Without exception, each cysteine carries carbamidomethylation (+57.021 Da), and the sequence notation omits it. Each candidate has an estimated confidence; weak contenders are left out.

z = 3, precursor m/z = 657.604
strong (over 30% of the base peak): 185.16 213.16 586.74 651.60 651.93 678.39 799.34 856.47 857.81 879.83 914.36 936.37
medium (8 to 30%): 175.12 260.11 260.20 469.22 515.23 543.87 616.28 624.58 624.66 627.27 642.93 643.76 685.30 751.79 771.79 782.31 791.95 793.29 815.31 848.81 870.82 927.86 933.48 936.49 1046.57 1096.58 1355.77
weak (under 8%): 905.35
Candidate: VLESTMVCVDNSEYMR with a calcium ion in place of two protons (+37.947 Da); the site is not settled
Probability: 0.90
From protein: 26S proteasome non-ATPase regulatory subunit 4 (PSMD4, P55036)
Position in protein: 2-17
Neutral mass: 1969.790 Da
Assignments: 175.12: y_1; 185.16: a_2; 213.16: b_2; 260.11: int. VC; 469.22: y_3; 543.87: y_13^3; 624.58: y_15^3; 651.60: p-H2O^3; 651.93: p-NH3^3; 685.30: y_5; 771.79: y_12^2; 782.31: y_6-NH3; 799.34: y_6; 815.31: y_13^2; 870.82: y_14-H2O^2; 879.83: y_14^2; 927.86: y_15-NH3^2; 936.37: y_15^2

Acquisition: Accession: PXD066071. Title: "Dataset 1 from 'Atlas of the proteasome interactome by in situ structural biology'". The sample was prepared from Homo sapiens. Cells crosslinked with SDA and UV, streptavidin pull-down, TEV elution, digestion; peptides fractionated by size exclusion (Superdex 30) then SCX; Orbitrap Eclipse, BoxCar acquisition, optional FAIMS. The sample: treatment: in situ SDA crosslinking with UV; fraction: SEC fraction 8. Protein digestion was performed with trypsin. Mass spectrometer used: Orbitrap Eclipse.